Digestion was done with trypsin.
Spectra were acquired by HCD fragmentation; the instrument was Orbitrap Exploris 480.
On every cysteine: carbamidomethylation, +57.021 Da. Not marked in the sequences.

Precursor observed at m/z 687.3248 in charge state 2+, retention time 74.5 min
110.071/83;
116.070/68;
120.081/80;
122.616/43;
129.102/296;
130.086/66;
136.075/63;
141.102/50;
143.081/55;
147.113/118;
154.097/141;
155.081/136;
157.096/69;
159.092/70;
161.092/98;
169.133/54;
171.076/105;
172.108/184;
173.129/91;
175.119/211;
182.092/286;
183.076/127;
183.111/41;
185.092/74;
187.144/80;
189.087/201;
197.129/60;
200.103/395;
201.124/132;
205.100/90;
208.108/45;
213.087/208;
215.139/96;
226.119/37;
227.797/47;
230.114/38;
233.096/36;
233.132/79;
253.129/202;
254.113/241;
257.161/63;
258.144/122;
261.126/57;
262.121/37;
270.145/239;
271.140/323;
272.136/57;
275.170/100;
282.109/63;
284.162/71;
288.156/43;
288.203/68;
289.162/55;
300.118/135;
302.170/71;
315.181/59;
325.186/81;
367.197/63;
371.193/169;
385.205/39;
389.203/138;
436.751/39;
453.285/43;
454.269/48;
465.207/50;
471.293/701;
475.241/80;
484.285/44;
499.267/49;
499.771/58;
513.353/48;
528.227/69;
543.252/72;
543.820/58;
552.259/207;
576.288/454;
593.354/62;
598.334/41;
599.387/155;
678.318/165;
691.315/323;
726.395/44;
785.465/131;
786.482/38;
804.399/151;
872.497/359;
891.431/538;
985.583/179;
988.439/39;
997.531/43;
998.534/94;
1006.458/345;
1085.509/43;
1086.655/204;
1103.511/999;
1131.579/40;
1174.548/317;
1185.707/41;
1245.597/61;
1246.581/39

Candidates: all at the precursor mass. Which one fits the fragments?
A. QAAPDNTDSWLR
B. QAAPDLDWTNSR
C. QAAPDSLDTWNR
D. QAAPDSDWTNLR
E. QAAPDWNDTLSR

C - QAAPDSLDTWNR.

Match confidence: confident
Identified fragments: internal-AA at 143.081, imm W at 159.092, a2 at 172.108, internal-SL-CO at 173.129, y1 at 175.119, b2-H2O at 182.092, b2-NH3 at 183.076, internal-SL-H2O at 183.111, internal-PD-CO at 185.092, b2 at 200.103, internal-SL at 201.124, internal-PD at 213.087, b3-H2O at 253.129, b3-NH3 at 254.113, b3 at 271.140, y2-NH3 at 272.136, internal-PDS-H2O at 282.109, y2 at 289.162, internal-PDS at 300.118, b5-H2O at 465.207, y3 at 475.241, internal-PDSLD at 528.227, y9-H2O^2 at 543.252, y9^2 at 552.259, y4 at 576.288, p-H2O^2 at 678.318, y5 at 691.315, y6 at 804.399, y7 at 891.431, y8-H2O at 988.439, y8 at 1006.458, y9 at 1103.511, y10 at 1174.548
Likely interfering peptide: STVTLSWKPVQK (2+, m/z 687.39): y1 at 147.113, b2 at 189.087, y2 at 275.170, b3 at 288.156, b4 at 389.203, y4 at 471.293, y5 at 599.387, y6 at 785.465, y7 at 872.497, y8 at 985.583